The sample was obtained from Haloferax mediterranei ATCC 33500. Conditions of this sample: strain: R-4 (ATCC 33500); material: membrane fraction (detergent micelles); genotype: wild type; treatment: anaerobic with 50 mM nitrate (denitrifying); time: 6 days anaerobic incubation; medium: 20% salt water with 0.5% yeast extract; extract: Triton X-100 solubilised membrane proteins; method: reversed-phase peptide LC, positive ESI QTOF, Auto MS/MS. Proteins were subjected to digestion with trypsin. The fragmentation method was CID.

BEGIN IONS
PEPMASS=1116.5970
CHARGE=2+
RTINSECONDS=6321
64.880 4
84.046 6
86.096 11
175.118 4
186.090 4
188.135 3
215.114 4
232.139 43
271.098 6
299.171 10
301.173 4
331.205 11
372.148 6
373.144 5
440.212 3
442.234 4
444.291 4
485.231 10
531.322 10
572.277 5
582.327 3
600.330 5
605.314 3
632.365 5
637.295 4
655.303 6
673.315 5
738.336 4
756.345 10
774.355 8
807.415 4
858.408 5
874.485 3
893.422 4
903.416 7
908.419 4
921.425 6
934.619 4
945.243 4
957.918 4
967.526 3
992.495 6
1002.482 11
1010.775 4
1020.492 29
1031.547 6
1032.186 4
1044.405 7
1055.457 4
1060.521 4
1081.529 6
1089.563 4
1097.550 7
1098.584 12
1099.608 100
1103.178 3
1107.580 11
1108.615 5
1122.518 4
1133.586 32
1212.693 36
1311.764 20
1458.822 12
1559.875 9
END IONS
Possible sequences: {"IGQGESTTFVLPQELTSLVGR": "99%"}
Modified residues: none
Chemical formula: C98H162N26O33
Explained intensity: 75%
Backbone bonds with an ion: 16 of 20
Protein match: Phosphoesterase (hflC, I3R2N0)
Residues: 267-287
Stretches of unproven order: I1-G2, G4-E5, P12-Q13, E14-L15
Peak identities: 1099.61: y_10, 232.14: y_2, 1212.69: y_11, 1133.59: b_11, 1020.49: b_10, 1311.76: y_12, 1458.82: y_13, 331.21: y_3, 86.10: immonium L/I, 1002.48: b_10-H2O, 1107.58: p-H2O++, 756.35: b_8-H2O, 485.23: b_5, 531.32: y_5, 299.17: b_3, 1559.88: y_14, 774.36: b_8, 903.42: b_9-H2O, 372.15: int(GQGE), 921.43: b_9, 992.50: a_10, 1031.55: y_19++, 655.30: b_7-H2O, 572.28: b_6, 673.32: b_7, 632.37: y_6, 175.12: y_1, 215.11: y_2-NH3, 444.29: y_4, 874.49: y_8, 967.53: y_18++